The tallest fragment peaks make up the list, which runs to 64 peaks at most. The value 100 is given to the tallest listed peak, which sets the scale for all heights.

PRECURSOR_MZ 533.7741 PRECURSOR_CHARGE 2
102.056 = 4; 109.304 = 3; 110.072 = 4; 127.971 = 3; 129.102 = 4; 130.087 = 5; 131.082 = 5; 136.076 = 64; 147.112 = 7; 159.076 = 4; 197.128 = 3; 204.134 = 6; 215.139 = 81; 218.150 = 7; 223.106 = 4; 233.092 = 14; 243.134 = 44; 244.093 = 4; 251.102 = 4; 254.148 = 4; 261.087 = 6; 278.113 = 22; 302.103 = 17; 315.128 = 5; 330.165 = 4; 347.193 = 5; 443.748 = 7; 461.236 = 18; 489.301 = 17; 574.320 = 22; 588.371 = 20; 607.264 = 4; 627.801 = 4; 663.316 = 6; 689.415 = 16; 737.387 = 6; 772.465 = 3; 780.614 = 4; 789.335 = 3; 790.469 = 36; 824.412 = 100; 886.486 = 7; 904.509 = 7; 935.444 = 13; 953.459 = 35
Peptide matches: {"IESYINEAK": 0.99}
Modified residues: none
Molecular formula: C47H75N11O17
Calculated mass: 1065.5342 Da
Intensity explained: 68%
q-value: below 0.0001
Protein: Universal stress protein (BSQ49_04600, A0A3S6QNS9)
Protein positions: 71-79
Organism: Liquorilactobacillus hordei
Fragment matches: y1 = 147.112, y2 = 218.150, y3 = 347.193, y4 = 461.236, y5 = 574.320, y6 = 737.387, y7 = 824.412, y8 = 953.459, b2 = 243.134, b3 = 330.165, y1-H2O = 129.102, y1-NH3 = 130.087, y8-H2O = 935.444, a2 = 215.139, SY-CO internal = 223.106, SY-H2O internal = 233.092, NE internal = 244.093, SY internal = 251.102, NEA internal = 315.128, E immonium = 102.056, Y immonium = 136.076
Probably mixed in: YNTTVTQLK (2+, m/z 534.29): b2 = 278.113, y4 = 489.301, y5 = 588.371, y6 = 689.415, y7 = 790.469, y8 = 904.509

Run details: Sample details: organism: Liquorilactobacillus hordei; strain: TMW 1.1822; material: whole culture cells; treatment: none (single culture); time: 10 hour; medium: water kefir medium. The peptides come from proteins digested with trypsin. How were the spectra acquired? On Q Exactive HF, using HCD.